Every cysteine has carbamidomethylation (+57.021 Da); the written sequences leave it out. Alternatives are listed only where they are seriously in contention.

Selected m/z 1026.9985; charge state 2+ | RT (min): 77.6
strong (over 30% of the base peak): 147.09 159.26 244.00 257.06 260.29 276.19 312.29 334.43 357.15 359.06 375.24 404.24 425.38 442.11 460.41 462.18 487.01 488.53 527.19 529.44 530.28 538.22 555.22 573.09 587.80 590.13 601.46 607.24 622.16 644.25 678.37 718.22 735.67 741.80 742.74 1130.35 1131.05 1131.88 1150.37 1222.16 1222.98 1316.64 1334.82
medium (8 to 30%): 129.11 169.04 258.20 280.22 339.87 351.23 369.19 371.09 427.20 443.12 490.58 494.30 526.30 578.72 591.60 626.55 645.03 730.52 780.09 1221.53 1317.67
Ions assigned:
ion	m/z
y1-H2O	129.11
y1	147.09
a2	159.26
b2-H2O	169.04
y2	260.29
y3	375.24
b4	462.18
y4	488.53
b5	590.13
y5	601.46
b6	718.22
y6	730.52
y9	1150.37
y10	1221.53
y11	1334.82
Proposed sequence: DAM[+15.9949]QQQLAEYQELLDIK via the M+1 peak, probable
Theoretical neutral mass: 2050.9881 Da | Intensity explained: 30% | Bonds covered: 11 of 16 | Protein match: Lamin-B2 (Lmnb2, P21619) | Protein positions: 343-359 | Measured neutral mass: 2051.982 Da (M+1 peak)

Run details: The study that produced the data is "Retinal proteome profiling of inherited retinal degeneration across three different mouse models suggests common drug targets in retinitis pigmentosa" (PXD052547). The sample material stems from Mus musculus. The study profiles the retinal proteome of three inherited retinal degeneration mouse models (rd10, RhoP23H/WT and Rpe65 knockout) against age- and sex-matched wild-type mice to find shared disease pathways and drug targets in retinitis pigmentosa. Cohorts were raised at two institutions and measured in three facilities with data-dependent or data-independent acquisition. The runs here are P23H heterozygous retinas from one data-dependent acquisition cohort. Peptides were generated by digestion with trypsin. Recorded with HCD fragmentation (instrument: Orbitrap Fusion Lumos). Fragment masses are of low resolution, good to about 0.5 m/z.